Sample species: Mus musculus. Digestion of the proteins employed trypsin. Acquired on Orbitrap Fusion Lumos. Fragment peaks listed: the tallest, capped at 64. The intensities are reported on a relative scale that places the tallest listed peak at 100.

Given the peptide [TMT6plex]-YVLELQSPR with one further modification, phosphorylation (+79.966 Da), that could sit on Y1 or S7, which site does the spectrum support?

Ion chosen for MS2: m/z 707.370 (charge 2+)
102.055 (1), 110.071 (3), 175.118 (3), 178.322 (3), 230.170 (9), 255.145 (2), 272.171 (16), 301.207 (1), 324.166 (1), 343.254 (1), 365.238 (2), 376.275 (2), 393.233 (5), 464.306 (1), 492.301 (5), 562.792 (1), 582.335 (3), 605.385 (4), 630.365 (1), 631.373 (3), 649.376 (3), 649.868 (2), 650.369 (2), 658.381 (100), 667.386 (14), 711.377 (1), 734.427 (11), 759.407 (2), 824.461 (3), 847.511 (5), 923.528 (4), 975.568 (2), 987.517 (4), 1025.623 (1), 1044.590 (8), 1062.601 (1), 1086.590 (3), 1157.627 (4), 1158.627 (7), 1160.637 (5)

The site turns out to be S7: [TMT6plex]-YVLELQS[Phospho]PR. S7, not Y1, is consistent with b1 at 393.233, b4 at 734.427 and b5 at 847.511.

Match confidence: 0.99
Ions assigned:
658.381 → p-H3PO4++
272.171 → y2
734.427 → b4
230.170 → whole tag
1044.590 → b7-H3PO4
847.511 → b5
393.233 → b1
492.301 → b2
923.528 → y8-H3PO4
605.385 → b3
582.335 → y5-H3PO4
175.118 → y1
824.461 → y7-H3PO4
975.568 → b6
255.145 → y2-NH3
365.238 → a1
464.306 → a2
711.377 → y6-H3PO4
102.055 → immonium E